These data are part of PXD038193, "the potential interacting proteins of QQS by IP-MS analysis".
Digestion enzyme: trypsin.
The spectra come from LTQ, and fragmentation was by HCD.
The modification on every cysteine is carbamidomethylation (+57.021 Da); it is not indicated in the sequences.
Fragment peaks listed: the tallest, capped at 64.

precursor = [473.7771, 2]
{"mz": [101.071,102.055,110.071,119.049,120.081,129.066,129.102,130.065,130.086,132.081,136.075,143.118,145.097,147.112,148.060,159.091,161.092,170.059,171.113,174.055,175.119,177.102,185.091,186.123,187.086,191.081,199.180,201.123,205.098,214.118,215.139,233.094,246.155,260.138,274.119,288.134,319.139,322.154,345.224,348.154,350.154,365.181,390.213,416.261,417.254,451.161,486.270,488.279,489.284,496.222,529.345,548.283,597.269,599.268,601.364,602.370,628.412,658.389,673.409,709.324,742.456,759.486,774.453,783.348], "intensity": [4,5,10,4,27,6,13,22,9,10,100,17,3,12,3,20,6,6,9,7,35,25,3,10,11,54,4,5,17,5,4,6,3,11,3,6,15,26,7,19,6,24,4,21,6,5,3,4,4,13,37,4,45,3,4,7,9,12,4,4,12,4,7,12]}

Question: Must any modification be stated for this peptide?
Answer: No modification to report.

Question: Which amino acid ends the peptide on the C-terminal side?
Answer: R = arginine.

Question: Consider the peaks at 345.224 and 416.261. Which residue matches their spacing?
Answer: The residue mass of alanine (A) is 71.037, which matches the gap of 71.037.

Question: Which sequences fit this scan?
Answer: GFNVIAVAR
Estimated confidence: near certain, 99%

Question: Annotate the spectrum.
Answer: 120.081 -> imm(F); 175.119 -> y1+; 177.102 -> a2+; 187.086 -> b2-H2O+; 205.098 -> b2+; 246.155 -> y2+; 319.139 -> b3+; 345.224 -> y3+; 416.261 -> y4+; 529.345 -> y5+; 628.412 -> y6+; 742.456 -> y7+

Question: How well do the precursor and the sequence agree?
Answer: m/z calculated: 473.7771. Resulting error: 0.0 ppm.

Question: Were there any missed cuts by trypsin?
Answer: Zero missed sites.

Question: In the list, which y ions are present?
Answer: y1, y2, y3, y4, y5, y6 and y7.

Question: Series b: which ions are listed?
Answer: b2 and b3.